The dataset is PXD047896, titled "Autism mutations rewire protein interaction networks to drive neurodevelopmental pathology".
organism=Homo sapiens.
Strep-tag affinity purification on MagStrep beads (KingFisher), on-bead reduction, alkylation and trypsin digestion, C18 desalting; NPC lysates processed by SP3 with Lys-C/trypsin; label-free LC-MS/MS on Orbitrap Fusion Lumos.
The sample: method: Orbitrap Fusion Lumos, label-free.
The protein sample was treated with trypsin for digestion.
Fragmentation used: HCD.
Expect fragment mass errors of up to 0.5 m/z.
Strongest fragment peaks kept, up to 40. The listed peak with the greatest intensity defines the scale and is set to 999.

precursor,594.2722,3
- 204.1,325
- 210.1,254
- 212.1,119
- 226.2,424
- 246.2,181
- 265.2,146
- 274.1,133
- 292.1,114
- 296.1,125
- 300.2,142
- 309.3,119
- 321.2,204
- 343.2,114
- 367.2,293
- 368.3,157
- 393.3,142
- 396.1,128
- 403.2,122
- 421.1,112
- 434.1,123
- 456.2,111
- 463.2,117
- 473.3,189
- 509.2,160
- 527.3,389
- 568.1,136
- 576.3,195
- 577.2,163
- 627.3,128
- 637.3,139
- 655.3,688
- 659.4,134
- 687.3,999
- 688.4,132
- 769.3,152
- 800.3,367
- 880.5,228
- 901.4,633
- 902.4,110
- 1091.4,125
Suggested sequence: KYEFSPQTLC(+57.02)C(+57.02)YGK
Chance of being right: 0.99
Modified residues: carbamidomethylation on C10 and carbamidomethylation on C11
Error: -0.7 ppm
Backbone bonds with an ion: 9 of 13
Protein: CREB-binding protein (CREBBP, Q92793)
Location: 1203-1216
Taxon: Homo sapiens
Explained peaks: 204.1 [y2 +GK]; 367.2 [y3 +Y]; 527.3 [y4 +C(+57.02)]; 687.3 [y5 +C(+57.02)]; 800.3 [y6 +L]; 901.4 [y7 +T]; 292.1 [b2 +KY]; 421.1 [b3 +E]; 655.3 [b5 +FS]; 880.5 [b7 +PQ]; 509.2 [y4-H2O]; 274.1 [b2-H2O]; 403.2 [b3-H2O]; 637.3 [b5-H2O]; 393.3 [a3]; 627.3 [a5]; 688.4 [y5+i]; 902.4 [y7+i]